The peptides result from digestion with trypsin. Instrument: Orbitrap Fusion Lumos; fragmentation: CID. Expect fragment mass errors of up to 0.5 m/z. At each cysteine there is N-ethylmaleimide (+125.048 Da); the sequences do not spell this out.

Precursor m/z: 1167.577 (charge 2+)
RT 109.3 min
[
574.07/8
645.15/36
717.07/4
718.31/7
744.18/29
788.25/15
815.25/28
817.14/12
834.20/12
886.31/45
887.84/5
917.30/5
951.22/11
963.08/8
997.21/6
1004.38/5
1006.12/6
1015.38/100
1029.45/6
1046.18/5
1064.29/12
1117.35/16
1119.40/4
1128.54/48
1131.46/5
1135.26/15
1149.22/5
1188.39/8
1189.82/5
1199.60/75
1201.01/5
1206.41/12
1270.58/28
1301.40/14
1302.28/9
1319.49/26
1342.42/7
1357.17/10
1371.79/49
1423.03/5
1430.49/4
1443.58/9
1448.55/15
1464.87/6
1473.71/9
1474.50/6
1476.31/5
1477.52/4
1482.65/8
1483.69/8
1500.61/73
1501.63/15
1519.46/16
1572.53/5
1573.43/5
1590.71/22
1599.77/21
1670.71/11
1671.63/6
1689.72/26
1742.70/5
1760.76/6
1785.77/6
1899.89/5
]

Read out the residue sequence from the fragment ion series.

Precursor: m/z 1167.577; charge: 2+; neutral mass: 2333.139 Da.

y ladder, starting at 19.018 for water plus a proton, read from the C-terminus:
y ion 574.07: +555.05 = a gap, not read here
y ion 645.15: +71.08 = A
y ion 744.18: +99.03 = V
y ion 815.25: +71.07 = A
y ion 886.31: +71.06 = A
y ion 1015.38: +129.07 = E
y ion 1128.54: +113.16 = L/I
y ion 1199.60: +71.06 = A
y ion 1270.58: +70.98 = A
y ion 1371.79: +101.21 = T
y ion 1500.61: +128.82 = E
y ion 1599.77: +99.16 = V
y ion 1670.71: +70.94 = A
y ion 1785.77: +115.06 = D
y ion 1899.89: +114.12 = N
Difference between MH+ and the last y ion: 434.26 = a gap, not read here

Reading the b ions from the N-terminus, with a proton (1.007) as the start:
b ion 834.20: +833.19 = a gap, not read here
b ion 963.08: +128.88 = E
b ion 1064.29: +101.21 = T
b ion 1135.26: +70.97 = A
b ion 1206.41: +71.15 = A
b ion 1319.49: +113.08 = L/I
b ion 1448.55: +129.06 = E
b ion 1519.46: +70.91 = A
b ion 1590.71: +71.25 = A
b ion 1689.72: +99.01 = V
b ion 1760.76: +71.04 = A
From the last b ion to the whole peptide (MH+ - H2O): 555.38 = a gap, not read here

Together the steps give [434.26]NDAVETAALEAAVA[555.05], with each open stretch written as its mass. L stands for leucine or isoleucine, which have the same mass.

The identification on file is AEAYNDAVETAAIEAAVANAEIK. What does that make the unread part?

434.26: AEAY, 434.180 by calculation
555.05: NAEIK, 555.302 by calculation
Its calculated mass is 2333.139 Da, and the precursor gives 2333.139.

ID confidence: almost certain, 99%
Marked peaks:
ion	m/z
y5	574.07
y6	645.15
y7	744.18
y8	815.25
y9	886.31
y10	1015.38
y11	1128.54
y12	1199.60
y13	1270.58
y14	1371.79
y15	1500.61
y16	1599.77
y17	1670.71
y18	1785.77
y19	1899.89
b8	834.20
b9	963.08
b10	1064.29
b11	1135.26
b12	1206.41
b13	1319.49
b14	1448.55
b15	1519.46
b16	1590.71
b17	1689.72
b18	1760.76
y15-H2O	1482.65
b7-H2O	717.07
b7-NH3	718.31
b8-NH3	817.14
b10-H2O	1046.18
b11-H2O	1117.35
b12-H2O	1188.39
b13-H2O	1301.40
b14-H2O	1430.49
b16-H2O	1572.53
b18-H2O	1742.70
b13-H2O iso1	1302.28